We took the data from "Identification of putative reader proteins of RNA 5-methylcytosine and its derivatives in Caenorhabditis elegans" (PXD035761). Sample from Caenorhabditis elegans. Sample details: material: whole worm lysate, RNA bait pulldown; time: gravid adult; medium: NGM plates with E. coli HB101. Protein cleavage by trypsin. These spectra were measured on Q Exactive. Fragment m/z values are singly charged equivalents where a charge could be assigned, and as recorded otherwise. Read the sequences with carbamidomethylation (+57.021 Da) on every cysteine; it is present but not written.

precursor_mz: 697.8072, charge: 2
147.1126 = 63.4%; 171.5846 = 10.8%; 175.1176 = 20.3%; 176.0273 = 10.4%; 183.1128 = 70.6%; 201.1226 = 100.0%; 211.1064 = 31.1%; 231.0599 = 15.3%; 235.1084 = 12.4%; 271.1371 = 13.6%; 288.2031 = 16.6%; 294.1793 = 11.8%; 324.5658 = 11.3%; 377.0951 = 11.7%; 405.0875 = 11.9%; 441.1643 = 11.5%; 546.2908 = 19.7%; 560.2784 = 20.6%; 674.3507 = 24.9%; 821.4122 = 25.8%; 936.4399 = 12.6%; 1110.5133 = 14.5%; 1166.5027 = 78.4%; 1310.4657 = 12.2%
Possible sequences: {"EVDDDFQEELR": "firm"}
Modifications: none; Error: +0.1 ppm; Bonds covered: 7 of 10; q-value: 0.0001; Source protein: Helicase sen1 (herd-1, Q9NEM5); Protein's organism: Caenorhabditis elegans; Observed mass: 1393.600 Da; Order not fixed by the main ion series: E1-V2
Matched peaks:
147.1126 = 63.4% <unassigned>; 171.5846 = 10.8% <unassigned>; 175.1176 = 20.3% <y1>; 176.0273 = 10.4% <unassigned>; 183.1128 = 70.6% <unassigned>; 201.1226 = 100.0% <a2>; 211.1064 = 31.1% <b2-H2O>; 231.0599 = 15.3% <internal DD>; 235.1084 = 12.4% <unassigned>; 271.1371 = 13.6% <unassigned>; 288.2031 = 16.6% <y2>; 294.1793 = 11.8% <unassigned>; 324.5658 = 11.3% <unassigned>; 377.0951 = 11.7% <unassigned>; 405.0875 = 11.9% <unassigned>; 441.1643 = 11.5% <b4-H2O>; 546.2908 = 19.7% <y4>; 560.2784 = 20.6% <unassigned>; 674.3507 = 24.9% <y5>; 821.4122 = 25.8% <y6>; 936.4399 = 12.6% <y7>; 1110.5133 = 14.5% <unassigned>; 1166.5027 = 78.4% <y9>; 1310.4657 = 12.2% <unassigned>